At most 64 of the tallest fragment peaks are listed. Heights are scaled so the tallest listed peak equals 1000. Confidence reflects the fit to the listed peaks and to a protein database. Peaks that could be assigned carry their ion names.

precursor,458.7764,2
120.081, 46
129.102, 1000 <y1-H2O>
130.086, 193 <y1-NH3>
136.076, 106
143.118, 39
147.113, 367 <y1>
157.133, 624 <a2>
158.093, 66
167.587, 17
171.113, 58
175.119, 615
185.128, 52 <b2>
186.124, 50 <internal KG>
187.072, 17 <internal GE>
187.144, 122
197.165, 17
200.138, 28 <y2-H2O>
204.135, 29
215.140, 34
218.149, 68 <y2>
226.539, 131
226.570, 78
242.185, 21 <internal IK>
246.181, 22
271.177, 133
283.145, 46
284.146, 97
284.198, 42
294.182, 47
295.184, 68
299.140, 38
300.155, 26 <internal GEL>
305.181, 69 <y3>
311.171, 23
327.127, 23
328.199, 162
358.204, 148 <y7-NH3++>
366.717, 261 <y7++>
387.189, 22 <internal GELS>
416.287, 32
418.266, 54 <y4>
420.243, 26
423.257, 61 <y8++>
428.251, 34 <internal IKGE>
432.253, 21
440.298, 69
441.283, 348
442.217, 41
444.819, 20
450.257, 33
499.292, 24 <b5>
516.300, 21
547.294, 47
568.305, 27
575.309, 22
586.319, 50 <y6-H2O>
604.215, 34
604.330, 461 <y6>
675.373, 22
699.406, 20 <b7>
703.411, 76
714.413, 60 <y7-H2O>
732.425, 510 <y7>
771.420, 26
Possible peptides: {"AIKGELSAK": 0.99}
Molecular formula: C40H73N11O13
Intensity explained: 59%
Backbone bonds with an ion: 7 of 8
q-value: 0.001
Source protein: Carbohydrate ABC transporter substrate-binding protein, CUT1 family (Ferpe_1016, H9UC82)
Measured neutral mass: 915.538 Da
Stretches of unproven order: G4-E5

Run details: The material is from Fervidobacterium pennivorans DSM 9078. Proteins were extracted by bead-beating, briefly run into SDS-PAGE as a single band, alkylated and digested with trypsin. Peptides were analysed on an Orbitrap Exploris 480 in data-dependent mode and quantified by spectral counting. Cleaved with trypsin. The peptides were measured on Orbitrap Exploris 480.